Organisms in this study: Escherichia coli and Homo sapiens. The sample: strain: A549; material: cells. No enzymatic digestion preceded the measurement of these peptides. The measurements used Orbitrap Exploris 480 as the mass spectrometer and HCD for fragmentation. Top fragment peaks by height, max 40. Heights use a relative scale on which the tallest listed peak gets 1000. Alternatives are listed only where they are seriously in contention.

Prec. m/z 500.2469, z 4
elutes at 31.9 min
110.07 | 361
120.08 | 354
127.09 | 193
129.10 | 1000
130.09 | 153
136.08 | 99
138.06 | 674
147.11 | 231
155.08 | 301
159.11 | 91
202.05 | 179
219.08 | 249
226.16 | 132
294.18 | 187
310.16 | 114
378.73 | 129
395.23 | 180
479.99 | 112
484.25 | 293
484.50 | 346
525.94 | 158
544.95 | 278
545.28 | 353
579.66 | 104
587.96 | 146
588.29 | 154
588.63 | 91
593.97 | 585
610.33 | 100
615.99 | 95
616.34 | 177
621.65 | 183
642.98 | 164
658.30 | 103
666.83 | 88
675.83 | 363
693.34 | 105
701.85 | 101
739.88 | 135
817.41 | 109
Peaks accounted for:
* 147.11 = y1
* 294.18 = y2
* 395.23 = y3
* 310.16 = y5++
* 545.28 = y10++
* 675.83 = y13++
* 739.88 = y14++
* 525.94 = y15+++
* 544.95 = y16+++
* 593.97 = y17+++
* 642.98 = y18+++
* 219.08 = b2
* 129.10 = y1-H2O
* 130.09 = y1-NH3
* 666.83 = y13-H2O++
* 155.08 = b2-CH4SO
* 484.25 = precursor-CH4SO++++
* 226.16 = PK internal
* 110.07 = immonium H
* 120.08 = immonium F
* 484.50 = precursor-CH4SO++++ iso1
What it could be: {"AM(ox)FGPKGFGRGGAESHTFK": "99%"}
PTMs: oxidation on M2 | Molecular formula: C89H132N26O25S | Theoretical neutral mass: 1996.9578 Da | Precursor error: +0.4 ppm | Share of listed intensity explained: 67% | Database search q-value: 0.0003 | Taxon: Homo sapiens | Order not fixed by the main ion series: G7-G9, R10-E14, S15-H16